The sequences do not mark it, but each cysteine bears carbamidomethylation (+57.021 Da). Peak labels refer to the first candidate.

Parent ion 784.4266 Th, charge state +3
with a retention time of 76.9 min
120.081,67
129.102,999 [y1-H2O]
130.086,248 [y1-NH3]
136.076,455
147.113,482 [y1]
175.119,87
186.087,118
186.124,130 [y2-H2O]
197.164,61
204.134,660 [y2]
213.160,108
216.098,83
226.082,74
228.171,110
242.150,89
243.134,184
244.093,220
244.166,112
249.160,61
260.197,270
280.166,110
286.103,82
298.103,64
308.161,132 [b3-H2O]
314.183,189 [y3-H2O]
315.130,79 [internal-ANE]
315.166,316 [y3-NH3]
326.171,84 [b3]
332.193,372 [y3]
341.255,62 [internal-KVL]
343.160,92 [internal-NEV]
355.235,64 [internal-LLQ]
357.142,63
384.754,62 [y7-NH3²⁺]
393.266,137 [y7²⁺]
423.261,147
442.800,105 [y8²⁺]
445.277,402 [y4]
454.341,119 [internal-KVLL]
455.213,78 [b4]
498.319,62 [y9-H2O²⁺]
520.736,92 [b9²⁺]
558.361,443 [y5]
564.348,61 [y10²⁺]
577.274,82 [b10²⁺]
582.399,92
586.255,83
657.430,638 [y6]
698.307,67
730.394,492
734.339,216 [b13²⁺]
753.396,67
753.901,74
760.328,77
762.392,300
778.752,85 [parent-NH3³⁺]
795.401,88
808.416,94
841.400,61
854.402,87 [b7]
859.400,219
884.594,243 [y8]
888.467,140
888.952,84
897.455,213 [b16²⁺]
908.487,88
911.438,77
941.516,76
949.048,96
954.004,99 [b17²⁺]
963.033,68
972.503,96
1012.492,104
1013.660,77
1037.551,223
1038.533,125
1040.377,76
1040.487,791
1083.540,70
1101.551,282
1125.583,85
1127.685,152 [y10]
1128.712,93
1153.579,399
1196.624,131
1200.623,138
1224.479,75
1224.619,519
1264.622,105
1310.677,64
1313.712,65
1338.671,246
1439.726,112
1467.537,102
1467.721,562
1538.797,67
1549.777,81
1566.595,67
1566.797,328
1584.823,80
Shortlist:
- (pyro)-QTLENERGELANEVKVLLQGK (99%)
Modified residues: cyclisation to pyroglutamate on the N-terminus
Precursor error: +3.7 ppm
Intensity explained: 42%
Bonds covered: 14 of 20
Protein: Myosin-9 (MYH9, P35579)
Protein positions: 1220-1240
Organism: Homo sapiens

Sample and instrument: This one is from Homo sapiens. Sample details: clinical group: histologically normal; time: fetal; material: gut; extract: basic reversed-phase peptide fractionation; method: basic reversed-phase fractionation, LTQ Orbitrap Elite; fraction: 21. Peptides were produced with trypsin as the protease. The data were collected using HCD fragmentation.